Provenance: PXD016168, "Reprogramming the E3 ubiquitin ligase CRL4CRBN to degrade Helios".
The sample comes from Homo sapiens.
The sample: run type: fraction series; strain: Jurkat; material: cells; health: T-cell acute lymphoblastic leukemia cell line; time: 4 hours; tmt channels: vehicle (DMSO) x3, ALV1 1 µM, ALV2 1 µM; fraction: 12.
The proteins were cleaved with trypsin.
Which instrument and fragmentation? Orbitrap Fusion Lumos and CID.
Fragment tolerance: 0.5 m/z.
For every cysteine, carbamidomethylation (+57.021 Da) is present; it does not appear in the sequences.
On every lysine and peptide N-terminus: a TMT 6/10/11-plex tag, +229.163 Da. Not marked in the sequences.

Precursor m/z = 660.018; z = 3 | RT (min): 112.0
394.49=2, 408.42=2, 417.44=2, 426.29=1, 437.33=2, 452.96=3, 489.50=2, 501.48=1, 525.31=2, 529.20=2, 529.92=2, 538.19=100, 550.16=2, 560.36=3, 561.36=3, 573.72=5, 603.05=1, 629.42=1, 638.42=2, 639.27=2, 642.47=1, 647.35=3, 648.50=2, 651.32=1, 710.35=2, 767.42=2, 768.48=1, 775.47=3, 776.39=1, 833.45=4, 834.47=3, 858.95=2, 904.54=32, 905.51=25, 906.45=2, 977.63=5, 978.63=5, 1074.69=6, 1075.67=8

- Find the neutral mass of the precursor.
  (m/z − 1.00728) × 3 = 1977.032 Da.

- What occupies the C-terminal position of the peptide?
  R (arginine).

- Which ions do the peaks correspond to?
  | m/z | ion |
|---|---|
| 525.31 | y4 |
| 638.42 | y5 +I |
| 977.63 | y8 +PLE |
| 1074.69 | y9 +P |
| 538.19 | y9++ |
| 560.36 | b3 +NTD |
| 647.35 | b4 +S |
| 833.45 | b5 +W |
| 904.54 | b6 +A |
| 834.47 | b5 M+1 |

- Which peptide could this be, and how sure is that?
  NTDSWAPPLEIVNHR, probability 0.99

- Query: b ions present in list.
  b3, b4, b5 and b6.

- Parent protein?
  Ribonuclease 3 (DROSHA, Q9NRR4), residues 340 to 354.

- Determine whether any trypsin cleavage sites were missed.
  Count: 0.